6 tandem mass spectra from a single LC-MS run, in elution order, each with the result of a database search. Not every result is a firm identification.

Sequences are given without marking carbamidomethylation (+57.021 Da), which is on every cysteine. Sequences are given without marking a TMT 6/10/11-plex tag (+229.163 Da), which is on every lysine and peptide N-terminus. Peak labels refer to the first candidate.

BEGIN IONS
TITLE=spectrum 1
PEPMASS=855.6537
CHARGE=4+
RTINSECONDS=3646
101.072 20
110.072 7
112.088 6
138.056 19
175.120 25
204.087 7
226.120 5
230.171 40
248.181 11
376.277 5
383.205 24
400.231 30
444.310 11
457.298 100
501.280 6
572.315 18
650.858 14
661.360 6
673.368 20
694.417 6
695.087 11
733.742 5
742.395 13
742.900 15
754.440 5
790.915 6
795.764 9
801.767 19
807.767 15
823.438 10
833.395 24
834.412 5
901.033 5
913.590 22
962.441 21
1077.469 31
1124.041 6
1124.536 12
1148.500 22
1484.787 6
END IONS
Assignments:
  101.072 imm. Q
  112.088 imm. R-NH3
  175.120 y1
  226.120 PQ internal
  230.171 intact tag
  383.205 y3-NH3
  400.231 y3
  457.298 b5-H3PO4 2+
  501.280 y4
  572.315 y5
  673.368 y6
  833.395 y7
  913.590 b5-H3PO4
  962.441 y8
  1077.469 y9
  1148.500 y10
Candidates, best first:
#1 VKSGT(ph)PPRPGS(ph)VTNM(ox)QADECTATPQR: 45%
#2 VKSGT(ph)PPRPGSVT(ph)NM(ox)QADECTATPQR: 30%
#3 VKS(ph)GTPPRPGS(ph)VTNM(ox)QADECTATPQR: 5%
The fragments leave the site open.
Precursor neutral mass: 3418.586 Da

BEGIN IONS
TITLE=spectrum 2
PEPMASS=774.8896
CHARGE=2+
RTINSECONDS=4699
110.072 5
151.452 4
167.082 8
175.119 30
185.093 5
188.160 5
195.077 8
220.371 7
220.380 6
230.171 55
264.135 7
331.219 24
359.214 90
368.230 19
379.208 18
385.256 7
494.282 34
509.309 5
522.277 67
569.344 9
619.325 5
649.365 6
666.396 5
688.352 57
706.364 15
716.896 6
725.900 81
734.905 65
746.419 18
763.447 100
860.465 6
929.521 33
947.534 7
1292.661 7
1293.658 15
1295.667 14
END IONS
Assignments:
  167.082 PS-H2O internal
  175.119 y1
  185.093 PS internal
  230.171 intact tag
  331.219 a1
  359.214 b1
  368.230 y3-NH3
  385.256 y3
  494.282 a2
  522.277 b2
  569.344 y5
  619.325 b3
  649.365 y6-NH3
  666.396 y6
  688.352 b4-H3PO4
  725.900 precursor-H3PO4 2+
  746.419 y7-NH3
  763.447 y7
  929.521 y9-H3PO4
Candidates, best first:
#1 EYPS(ph)PPPSPLR: 99%
Modifications: phosphorylation on S4; Molecular formula: C65[13C]4H107N15[15N]O22P; Intensity explained: 77%; Precursor neutral mass: 1547.765 Da; Order not fixed by the main ion series: P7-S8, P9-L10

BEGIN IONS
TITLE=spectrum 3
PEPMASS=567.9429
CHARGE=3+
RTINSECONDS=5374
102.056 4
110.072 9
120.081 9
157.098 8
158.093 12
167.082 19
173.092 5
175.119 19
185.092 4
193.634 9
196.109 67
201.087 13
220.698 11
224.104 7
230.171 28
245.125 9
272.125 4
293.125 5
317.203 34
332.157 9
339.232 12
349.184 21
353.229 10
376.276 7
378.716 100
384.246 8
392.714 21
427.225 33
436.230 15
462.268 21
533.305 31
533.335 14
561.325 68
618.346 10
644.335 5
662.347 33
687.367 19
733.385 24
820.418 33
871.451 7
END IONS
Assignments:
  102.056 imm. E
  120.081 imm. F
  157.098 PS-CO internal
  158.093 y1-NH3
  167.082 PS-H2O internal
  173.092 AE-CO internal
  175.119 y1
  185.092 PS internal
  201.087 AE internal
  230.171 intact tag
  245.125 y2-NH3
  272.125 AEA internal
  317.203 b1
  332.157 y3-NH3
  349.184 y3
  462.268 y4
  533.305 y5
  533.335 a3
  561.325 b3
  618.346 b4
  644.335 y6-H2O
  662.347 y6
  687.367 b5-H3PO4
  733.385 y7
  820.418 y8
  871.451 b7-H3PO4
Candidates, best first:
#1 SPFGS(ph)PSAEALSSR: 99%
Modifications: phosphorylation on S5; Molecular formula: C67[13C]4H114N18[15N]O27P; Intensity explained: 60%; Precursor neutral mass: 1700.807 Da; Order not fixed by the main ion series: P2-F3, S5-P6

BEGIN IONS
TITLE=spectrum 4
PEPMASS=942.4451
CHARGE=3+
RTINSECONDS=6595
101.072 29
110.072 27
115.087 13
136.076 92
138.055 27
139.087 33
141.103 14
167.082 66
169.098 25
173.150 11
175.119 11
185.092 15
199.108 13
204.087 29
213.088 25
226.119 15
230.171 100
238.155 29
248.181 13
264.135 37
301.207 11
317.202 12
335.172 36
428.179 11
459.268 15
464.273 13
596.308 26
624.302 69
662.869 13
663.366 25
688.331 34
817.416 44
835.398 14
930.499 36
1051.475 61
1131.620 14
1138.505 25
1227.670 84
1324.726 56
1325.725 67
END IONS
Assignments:
  101.072 imm. Q
  175.119 y1
  230.171 intact tag
  317.202 b1
  428.179 PGGTD internal
  459.268 y4
  464.273 b2
  596.308 a3
  624.302 b3
  662.869 y12 2+
  817.416 y7
  835.398 b6
  930.499 y8
  1051.475 b8
  1138.505 b9
  1227.670 y11
  1324.726 y12
  1325.725 y12 M+1
Candidates, best first:
#1 SFCPGGTDSVS(ph)PPPSIITQENLGR: 90%
Modifications: phosphorylation on S11; Molecular formula: C115[13C]4H191N31[15N]O43PS; Intensity explained: 53%; Precursor neutral mass: 2824.313 Da; Order not fixed by the main ion series: P4-G6, T7-D8, V10-P12, P14-I16, T18-E20, N21-G23

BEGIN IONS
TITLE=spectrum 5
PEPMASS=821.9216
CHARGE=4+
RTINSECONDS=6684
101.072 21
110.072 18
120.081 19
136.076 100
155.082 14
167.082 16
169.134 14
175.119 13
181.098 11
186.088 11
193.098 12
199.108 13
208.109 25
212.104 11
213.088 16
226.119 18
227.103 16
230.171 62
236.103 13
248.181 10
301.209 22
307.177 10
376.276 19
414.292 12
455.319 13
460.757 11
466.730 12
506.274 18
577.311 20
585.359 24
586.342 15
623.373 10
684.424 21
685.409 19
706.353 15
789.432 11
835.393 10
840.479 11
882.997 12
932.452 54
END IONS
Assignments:
  120.081 imm. F
  175.119 y1
  230.171 intact tag
  301.209 b1
  414.292 b2
  466.730 y8 2+
  506.274 y4
  577.311 y5
  585.359 b4
  684.424 b5
  706.353 y6
  835.393 y7
  840.479 b7-H3PO4
  882.997 y14-H3PO4 2+
  932.452 y8
Candidates, best first:
#1 ALNGVSS(ph)PVSSNPKS(ph)PVLPEEAPFSR: 60%
#2 ALNGVS(ph)SPVSSNPKS(ph)PVLPEEAPFSR: 15%
#3 ALNGVSSPVS(ph)SNPKS(ph)PVLPEEAPFSR: 5%
The fragments leave the site open.
Precursor neutral mass: 3283.657 Da

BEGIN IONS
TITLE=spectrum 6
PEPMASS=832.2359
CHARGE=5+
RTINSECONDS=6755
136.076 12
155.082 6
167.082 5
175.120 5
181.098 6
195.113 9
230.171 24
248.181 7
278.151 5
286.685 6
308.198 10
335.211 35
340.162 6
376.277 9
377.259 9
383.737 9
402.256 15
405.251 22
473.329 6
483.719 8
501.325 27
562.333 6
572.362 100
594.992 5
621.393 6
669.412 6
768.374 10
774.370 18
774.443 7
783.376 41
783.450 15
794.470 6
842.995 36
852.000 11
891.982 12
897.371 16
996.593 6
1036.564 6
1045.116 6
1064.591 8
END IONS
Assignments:
  155.082 PG internal
  195.113 PP internal
  230.171 intact tag
  308.198 PPL internal
  340.162 PGAN internal
  376.277 y1
  402.256 b2
  405.251 PPPL internal
  473.329 a3
  501.325 b3
  572.362 b4
  594.992 y11 3+
  669.412 b5
  794.470 y10-H3PO4 2+
  842.995 y11-H3PO4 2+
  891.982 y11 2+
  996.593 y14-H3PO4 2+
  1036.564 y14-H2O 2+
  1045.116 y15-H3PO4 2+
  1064.591 y7
Candidates, best first:
#1 TAVAPPPLPGANNSGSET(ph)PPPLPPKS(ph)PSFQTQK: 50%
#2 TAVAPPPLPGANNS(ph)GSETPPPLPPKS(ph)PSFQTQK: 15%
#3 TAVAPPPLPGANNSGS(ph)ETPPPLPPKS(ph)PSFQTQK: 15%
The fragments leave the site open.
Precursor neutral mass: 4156.143 Da

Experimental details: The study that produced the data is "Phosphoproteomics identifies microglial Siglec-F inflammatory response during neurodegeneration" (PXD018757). Organism: Mus musculus. Experimental condition: method: TMT labelled, phosphopeptide enrichment, LC-MS/MS. Proteins were cut into peptides with trypsin. Fragment ions were generated by HCD.